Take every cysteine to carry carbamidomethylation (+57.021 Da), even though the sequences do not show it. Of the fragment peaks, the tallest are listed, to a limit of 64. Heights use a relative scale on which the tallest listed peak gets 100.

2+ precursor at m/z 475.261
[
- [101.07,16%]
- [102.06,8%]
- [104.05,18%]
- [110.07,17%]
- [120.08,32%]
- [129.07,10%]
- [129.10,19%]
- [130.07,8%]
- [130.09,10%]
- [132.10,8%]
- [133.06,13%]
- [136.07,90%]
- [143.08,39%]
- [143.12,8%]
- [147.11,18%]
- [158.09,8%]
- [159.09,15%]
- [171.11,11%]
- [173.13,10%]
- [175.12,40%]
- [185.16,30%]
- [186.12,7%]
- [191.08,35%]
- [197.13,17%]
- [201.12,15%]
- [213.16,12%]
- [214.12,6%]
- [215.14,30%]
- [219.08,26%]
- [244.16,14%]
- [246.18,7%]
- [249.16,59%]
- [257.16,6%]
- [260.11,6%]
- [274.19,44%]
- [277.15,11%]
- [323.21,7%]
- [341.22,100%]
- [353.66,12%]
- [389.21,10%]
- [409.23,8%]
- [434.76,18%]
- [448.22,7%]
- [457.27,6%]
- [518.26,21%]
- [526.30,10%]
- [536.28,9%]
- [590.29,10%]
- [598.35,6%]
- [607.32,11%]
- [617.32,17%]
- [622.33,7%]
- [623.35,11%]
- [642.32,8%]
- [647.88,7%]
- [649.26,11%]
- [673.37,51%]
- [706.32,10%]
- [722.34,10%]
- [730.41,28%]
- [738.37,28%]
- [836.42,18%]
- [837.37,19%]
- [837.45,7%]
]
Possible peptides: {"IYFGQPPK": "very high, 99%"}
PTMs: none; Intensity explained: 38%; Cleavages seen: 6 of 7; From protein: Oligoribonuclease (orn, P9WIU1); Observed mass: 948.507 Da; Stretches of unproven order: G4-Q5
Peak identities: Imm-Q = 101.07 | Imm-F = 120.08 | y1-18 = 129.10 | y1-17 = 130.09 | Imm-Y = 136.07 | y1 = 147.11 | y2 = 244.16 | a2 = 249.16 | b2 = 277.15 | y3-18 = 323.21 | y3 = 341.22 | y5 = 526.30 | y6 = 673.37 | y7 = 836.42
Another precursor seems to contribute: IDDAVFDR (2+), giving y1 = 175.12 | y4 = 536.28 | y5 = 607.32 | y6 = 722.34 | y7 = 837.37

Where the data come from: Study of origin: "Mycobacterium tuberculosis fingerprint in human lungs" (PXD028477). Species in the dataset: Homo sapiens and Mycobacterium tuberculosis H37Rv. Recorded for this sample: material: exhaled breath condensate; extract: total protein, trypsin digest. Proteolytic enzyme: trypsin. For these measurements the instrument was Q Exactive HF-X.